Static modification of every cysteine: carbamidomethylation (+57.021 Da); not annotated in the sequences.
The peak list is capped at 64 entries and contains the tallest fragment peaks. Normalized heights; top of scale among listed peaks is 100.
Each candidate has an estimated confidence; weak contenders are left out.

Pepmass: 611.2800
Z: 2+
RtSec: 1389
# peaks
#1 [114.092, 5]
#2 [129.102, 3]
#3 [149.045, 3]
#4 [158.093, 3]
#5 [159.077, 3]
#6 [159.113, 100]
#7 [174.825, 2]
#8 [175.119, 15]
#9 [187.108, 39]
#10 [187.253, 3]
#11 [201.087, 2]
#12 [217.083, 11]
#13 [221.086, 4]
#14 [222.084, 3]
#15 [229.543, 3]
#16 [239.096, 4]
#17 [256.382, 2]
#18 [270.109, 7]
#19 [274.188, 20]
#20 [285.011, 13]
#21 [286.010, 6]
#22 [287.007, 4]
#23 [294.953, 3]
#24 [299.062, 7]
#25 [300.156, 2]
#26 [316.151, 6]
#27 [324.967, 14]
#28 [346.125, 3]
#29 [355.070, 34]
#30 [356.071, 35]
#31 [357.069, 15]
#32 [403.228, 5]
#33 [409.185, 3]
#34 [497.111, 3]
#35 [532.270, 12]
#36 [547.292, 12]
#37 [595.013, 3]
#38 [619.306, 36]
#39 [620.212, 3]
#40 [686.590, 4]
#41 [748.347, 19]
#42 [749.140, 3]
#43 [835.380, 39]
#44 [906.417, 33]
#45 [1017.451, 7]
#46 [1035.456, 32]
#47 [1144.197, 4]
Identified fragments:
  175.12 y1+ +R
  274.19 y2+ +V
  403.23 y3+ +E
  532.27 y4+ +E
  619.31 y5+ +S
  748.35 y6+ +E
  835.38 y7+ +S
  906.42 y8+ +A
  1035.46 y9+ +E
  187.11 b2+ +SV
  316.15 b3+ +E
  158.09 y1-NH3+
  409.19 y7-H2O++
  1017.45 y9-H2O+
  159.11 a2+
  159.08 internal AS
  201.09 internal EA
  217.08 internal SE
  300.16 internal VEA
  346.13 internal ESE
Peptide: SVEASESEEVR
How sure: probable, 90%
Close rivals: none
Modified residues: none; Elemental formula: C48H80N14O23; Explained intensity: 66%; Species: Homo sapiens; Precursor neutral mass: 1220.545 Da; Order taken from the database: S1-V2

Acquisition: Species sampled: Homo sapiens. The technique used to fragment the peptides was HCD.